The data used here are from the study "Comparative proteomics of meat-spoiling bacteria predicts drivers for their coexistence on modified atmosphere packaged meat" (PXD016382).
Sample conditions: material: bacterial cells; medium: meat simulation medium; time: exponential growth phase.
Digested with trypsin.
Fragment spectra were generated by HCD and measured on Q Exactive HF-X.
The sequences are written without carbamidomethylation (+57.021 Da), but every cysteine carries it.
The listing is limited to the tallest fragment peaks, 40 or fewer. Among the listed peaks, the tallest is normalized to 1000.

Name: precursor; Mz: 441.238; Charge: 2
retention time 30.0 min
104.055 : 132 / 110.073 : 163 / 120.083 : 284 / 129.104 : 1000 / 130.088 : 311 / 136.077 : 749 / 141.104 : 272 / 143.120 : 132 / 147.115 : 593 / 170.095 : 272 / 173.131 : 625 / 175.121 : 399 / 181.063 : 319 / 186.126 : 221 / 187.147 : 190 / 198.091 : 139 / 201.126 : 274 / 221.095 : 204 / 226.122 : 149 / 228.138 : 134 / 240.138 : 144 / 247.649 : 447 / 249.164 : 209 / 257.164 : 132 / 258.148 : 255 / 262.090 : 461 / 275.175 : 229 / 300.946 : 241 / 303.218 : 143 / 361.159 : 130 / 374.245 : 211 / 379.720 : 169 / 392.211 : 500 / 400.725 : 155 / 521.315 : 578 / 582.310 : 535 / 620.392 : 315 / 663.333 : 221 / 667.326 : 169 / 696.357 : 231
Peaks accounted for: 147.115: y1; 275.175: y2; 374.245: y3; 521.315: y4; 620.392: y5; 262.090: b2; 361.159: b3; 129.104: y1-H2O; 130.088: y1-NH3; 257.164: y2-H2O; 258.148: y2-NH3; 198.091: b2-CH4SO; 104.055: M immonium; 120.083: F immonium
Rank 1: NM[Oxidation]VFVQK
Conf.: high, 99%
Chemical formula: C39H64N10O11S
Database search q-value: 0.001
From protein: Gfo/Idh/MocA family oxidoreductase (RAK27_11270, A0AAW9K3D4)
Protein's organism: Carnobacterium maltaromaticum
Observed mass: 880.461 Da
Residues the ladder does not order: N1-M2